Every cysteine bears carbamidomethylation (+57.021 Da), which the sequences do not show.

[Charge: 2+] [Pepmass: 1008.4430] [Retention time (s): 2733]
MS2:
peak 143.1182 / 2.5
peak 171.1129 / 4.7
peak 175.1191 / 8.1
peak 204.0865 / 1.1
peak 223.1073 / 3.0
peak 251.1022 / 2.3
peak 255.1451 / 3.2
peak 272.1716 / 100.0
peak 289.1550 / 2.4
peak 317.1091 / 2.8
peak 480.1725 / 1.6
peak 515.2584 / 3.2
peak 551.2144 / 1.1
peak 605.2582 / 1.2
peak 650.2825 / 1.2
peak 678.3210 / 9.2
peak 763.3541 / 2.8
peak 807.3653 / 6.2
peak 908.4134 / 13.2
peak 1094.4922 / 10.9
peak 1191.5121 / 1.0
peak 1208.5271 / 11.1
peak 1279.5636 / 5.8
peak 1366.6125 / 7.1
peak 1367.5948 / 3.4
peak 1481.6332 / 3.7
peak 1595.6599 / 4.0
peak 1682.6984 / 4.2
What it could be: {"VAYSNDSANWTEYQDPR": 0.99}
Mods: none
Theoretical neutral mass: 2014.8657 Da
Intensity explained: 95%
Backbone bonds with an ion: 14 of 16
Protein match: Lactadherin (MFGE8, Q08431)
Protein positions: 321-337
Protein's organism: Homo sapiens
Order not fixed by the main ion series: V1-A2, Q14-D15
Labelled peaks:
y2 272.1716
y7 908.4134
y9 1208.5271
y8 1094.4922
y5 678.3210
y1 175.1191
y11 1366.6125
y6 807.3653
y10 1279.5636
b2 171.1129
y14 1682.6984
y13 1595.6599
y12 1481.6332
y2-NH3 255.1451
y4 515.2584
internal YS-CO 223.1073
internal SND 317.1091
a2 143.1182
internal YS 251.1022
internal YSND 480.1725
b6 650.2825
b11-H2O 1191.5121

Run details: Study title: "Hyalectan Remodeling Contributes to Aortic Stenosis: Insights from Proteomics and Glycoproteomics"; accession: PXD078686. Sample from Homo sapiens. Sample conditions: material: aortic valve leaflet; extract: 4 M guanidine hydrochloride extract (core matrisome), deglycosylated. Proteins were cut into peptides with trypsin. Instrument used: Q Exactive HF. Fragmentation used: HCD.